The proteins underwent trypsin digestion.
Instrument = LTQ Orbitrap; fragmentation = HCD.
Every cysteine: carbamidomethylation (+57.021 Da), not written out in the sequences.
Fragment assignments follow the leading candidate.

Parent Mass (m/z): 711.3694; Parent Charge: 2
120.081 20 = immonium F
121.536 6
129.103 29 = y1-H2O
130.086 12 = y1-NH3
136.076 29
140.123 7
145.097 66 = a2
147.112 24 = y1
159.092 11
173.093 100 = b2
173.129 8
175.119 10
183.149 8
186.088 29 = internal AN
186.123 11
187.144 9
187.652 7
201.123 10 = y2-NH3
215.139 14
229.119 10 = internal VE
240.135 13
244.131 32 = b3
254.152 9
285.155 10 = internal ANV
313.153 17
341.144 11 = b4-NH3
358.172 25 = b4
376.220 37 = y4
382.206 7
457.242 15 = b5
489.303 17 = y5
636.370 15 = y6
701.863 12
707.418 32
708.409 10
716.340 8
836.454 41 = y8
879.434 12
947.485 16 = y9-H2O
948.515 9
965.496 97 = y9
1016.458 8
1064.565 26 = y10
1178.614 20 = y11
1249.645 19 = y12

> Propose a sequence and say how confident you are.
TAANVEEAFIGTAK (confidence 99%)

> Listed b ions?
b2, b3, b4 and b5.

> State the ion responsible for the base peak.
That's b2 at m/z 173.093, in other words the first 2 residues (TA), charge 1+.

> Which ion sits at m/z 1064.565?
mz=1064.565; ion=y10; description=the last 10 residues (VEEAFIGTAK), charge 1+

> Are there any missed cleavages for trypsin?
It has none.